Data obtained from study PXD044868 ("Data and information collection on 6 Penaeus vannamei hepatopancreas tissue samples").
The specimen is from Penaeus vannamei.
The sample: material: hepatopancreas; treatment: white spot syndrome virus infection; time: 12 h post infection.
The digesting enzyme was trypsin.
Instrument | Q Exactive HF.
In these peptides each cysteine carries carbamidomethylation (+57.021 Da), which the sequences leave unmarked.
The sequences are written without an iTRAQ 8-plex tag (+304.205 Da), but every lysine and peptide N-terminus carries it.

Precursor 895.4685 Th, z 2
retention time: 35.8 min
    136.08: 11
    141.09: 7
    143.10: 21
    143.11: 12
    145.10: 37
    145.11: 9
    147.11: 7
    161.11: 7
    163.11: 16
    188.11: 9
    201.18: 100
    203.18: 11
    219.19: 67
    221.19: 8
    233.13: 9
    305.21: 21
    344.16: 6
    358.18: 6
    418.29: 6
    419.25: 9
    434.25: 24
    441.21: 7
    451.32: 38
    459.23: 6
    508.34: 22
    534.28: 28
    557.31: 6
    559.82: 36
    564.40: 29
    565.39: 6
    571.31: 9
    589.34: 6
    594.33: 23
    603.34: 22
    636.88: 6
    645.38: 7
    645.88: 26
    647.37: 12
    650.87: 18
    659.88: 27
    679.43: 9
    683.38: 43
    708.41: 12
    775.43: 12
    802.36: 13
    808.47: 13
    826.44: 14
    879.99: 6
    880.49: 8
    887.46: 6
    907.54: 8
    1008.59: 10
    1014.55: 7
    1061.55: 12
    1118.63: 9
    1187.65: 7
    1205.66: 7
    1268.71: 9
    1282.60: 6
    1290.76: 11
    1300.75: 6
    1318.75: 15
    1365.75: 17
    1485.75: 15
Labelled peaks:
  451.32 y1
  508.34 y2
  419.25 b1
  534.28 b2
  647.37 b3
  775.43 b4
  1282.60 b8
  305.21 tag ion
Potential peptides:
1. NDIQMNFN(deam)GK | 60%